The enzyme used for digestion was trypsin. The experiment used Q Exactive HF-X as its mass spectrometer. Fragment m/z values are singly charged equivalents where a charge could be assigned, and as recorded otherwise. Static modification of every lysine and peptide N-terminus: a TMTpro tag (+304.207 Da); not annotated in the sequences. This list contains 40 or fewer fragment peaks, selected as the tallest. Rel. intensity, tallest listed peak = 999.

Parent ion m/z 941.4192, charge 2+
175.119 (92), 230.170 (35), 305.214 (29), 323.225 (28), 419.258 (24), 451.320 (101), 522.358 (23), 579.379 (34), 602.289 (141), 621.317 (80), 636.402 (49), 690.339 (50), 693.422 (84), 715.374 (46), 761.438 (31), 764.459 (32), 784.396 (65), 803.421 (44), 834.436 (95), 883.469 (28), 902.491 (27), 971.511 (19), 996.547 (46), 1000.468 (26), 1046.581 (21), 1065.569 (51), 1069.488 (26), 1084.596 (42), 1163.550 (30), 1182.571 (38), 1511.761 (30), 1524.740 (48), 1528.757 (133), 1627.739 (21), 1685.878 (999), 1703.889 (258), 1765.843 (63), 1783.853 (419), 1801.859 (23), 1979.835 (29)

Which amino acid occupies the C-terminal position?
Arginine (R).

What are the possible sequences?
NSDS(+79.97)IVS(+79.97)LPQSDR
Assignment confidence: confident, 99%

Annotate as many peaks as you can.
y1 (175.119), intact tag (305.214), b1 (419.258), y5 (602.289), b3 (621.317), b4-H3PO4 (690.339), y6 (715.374), y7-H3PO4 (784.396), b5-H3PO4 (803.421), y8-H3PO4 (883.469), b6-H3PO4 (902.491), y9-H3PO4 (996.547), b6 (1000.468), b7-H3PO4 (1069.488), y10-H3PO4 (1163.550), b8-H3PO4 (1182.571)

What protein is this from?
CLIP-associating protein 1 (CLASP1, Q7Z460), residues 542 to 554.

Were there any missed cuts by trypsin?
Zero.

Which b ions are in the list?
b1, b3 and b6.

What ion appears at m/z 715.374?
The peak at m/z 715.374 is y6: the last 6 residues (LPQSDR), charge 1+.